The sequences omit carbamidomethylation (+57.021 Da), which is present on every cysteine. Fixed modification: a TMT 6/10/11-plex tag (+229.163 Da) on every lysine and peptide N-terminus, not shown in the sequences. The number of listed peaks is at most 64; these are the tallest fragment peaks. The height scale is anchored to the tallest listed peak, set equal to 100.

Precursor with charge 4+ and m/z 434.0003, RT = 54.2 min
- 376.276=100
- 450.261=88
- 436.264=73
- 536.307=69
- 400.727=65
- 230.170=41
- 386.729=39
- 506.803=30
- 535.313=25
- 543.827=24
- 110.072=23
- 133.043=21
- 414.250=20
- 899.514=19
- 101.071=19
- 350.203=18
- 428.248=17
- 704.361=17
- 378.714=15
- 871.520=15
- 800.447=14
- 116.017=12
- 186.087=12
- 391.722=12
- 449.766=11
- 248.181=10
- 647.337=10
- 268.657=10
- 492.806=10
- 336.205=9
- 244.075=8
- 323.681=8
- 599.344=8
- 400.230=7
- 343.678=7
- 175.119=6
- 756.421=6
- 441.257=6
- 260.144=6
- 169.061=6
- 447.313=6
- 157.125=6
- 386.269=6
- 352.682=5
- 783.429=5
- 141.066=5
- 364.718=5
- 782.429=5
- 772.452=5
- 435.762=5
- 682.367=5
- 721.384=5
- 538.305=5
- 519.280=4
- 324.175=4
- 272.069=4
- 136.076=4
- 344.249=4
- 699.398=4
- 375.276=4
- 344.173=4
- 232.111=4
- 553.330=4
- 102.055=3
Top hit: RPSETVIGQCK
Confidence: secure
Not ruled out: none found
Mods: only the fixed ones; Elemental formula: C68[13C]8H131N19[15N]2O22S; Calculated monoisotopic mass: 1731.9707 Da; Error: +0.8 ppm; Explained intensity: 64%; Bond coverage: 8 of 10; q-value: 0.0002; Neutral mass: 1731.972 Da
Peak labels:
101.071  Q immonium
102.055  E immonium
133.043  C(cam) immonium
186.087  GQ internal
230.170  cleaved tag
260.144  y2-NH3^2
268.657  y2^2
324.175  y3-NH3^2
350.203  b4^2
352.682  y4-NH3^2
376.276  y1
386.269  b1
391.722  b5-H2O^2
400.727  b5^2
441.257  b6-H2O^2
450.261  b6^2
506.803  b7^2
519.280  y2-NH3
535.313  b8^2
536.307  y2
553.330  b3-NH3
599.344  b9^2
647.337  y3-NH3
682.367  b4-NH3
699.398  b4
704.361  y4-NH3
721.384  y4
772.452  a5
782.429  b5-H2O
800.447  b5
871.520  a6
899.514  b6

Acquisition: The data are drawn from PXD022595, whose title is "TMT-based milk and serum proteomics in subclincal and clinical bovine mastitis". The sample comes from Bos taurus. Sample conditions: material: serum. Digestion: trypsin. The instrument used was Q Exactive.